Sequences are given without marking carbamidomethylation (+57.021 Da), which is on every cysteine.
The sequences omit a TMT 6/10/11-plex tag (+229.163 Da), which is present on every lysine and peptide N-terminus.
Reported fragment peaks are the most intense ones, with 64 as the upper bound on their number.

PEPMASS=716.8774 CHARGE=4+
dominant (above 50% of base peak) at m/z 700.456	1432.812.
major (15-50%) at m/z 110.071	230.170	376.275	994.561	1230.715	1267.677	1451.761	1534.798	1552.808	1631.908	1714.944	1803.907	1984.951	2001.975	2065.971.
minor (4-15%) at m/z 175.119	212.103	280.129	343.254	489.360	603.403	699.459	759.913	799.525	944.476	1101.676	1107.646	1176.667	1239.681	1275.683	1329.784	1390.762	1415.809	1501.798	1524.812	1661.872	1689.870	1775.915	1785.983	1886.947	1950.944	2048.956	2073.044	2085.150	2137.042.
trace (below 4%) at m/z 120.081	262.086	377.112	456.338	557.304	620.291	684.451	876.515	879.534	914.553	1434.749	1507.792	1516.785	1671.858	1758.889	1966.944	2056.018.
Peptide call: KYEDICPSTHNM(+15.99)DVPNIK
Posterior probability: 99%
Mods: oxidation on M12 | Elemental formula: C116[13C]12H205N28[15N]3O38S2 | Calculated mass: 2863.4817 Da | Precursor mass error: -0.4 ppm | Measured neutral mass: 2863.480 Da | Order not fixed by the main ion series: K1-E3, P7-S8
Peaks accounted for:
| m/z | ion |
|---|---|
| 110.07 | immonium H |
| 212.10 | int. PN |
| 230.17 | cleaved tag |
| 262.09 | int. NM(+15.99) |
| 376.28 | y1 |
| 377.11 | int. NM(+15.99)D |
| 489.36 | y2 |
| 603.40 | y3 |
| 700.46 | y4 |
| 799.53 | y5 |
| 879.53 | b3 |
| 914.55 | y6 |
| 994.56 | b4 |
| 1107.65 | b5 |
| 1239.68 | a6 |
| 1267.68 | b6 |
| 1451.76 | b8 |
| 1524.81 | a9 |
| 1534.80 | b9-H2O |
| 1552.81 | b9 |
| 1661.87 | a10 |
| 1671.86 | b10-H2O |
| 1689.87 | b10 |
| 1775.92 | a11 |
| 1803.91 | b11 |
| 1886.95 | b12-CH4SO |
| 1950.94 | b12 |
| 2001.98 | b13-CH4SO |
| 2048.96 | b13-NH3 |
| 2065.97 | b13 |

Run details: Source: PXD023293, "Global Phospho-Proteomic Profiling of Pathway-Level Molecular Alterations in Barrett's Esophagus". Sample origin: Homo sapiens. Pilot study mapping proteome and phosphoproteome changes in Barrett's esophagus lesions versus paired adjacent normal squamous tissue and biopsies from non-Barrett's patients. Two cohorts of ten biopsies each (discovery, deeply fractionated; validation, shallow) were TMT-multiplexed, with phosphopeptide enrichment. Conditions of this sample: material: esophageal biopsy; multiplexed: Barrett's esophagus, paired adjacent normal and non-Barrett's control biopsies. Proteins were cut into peptides with trypsin. Note that the instrument was Q Exactive HF-X. Fragment m/z values are singly charged equivalents where a charge could be assigned, and as recorded otherwise.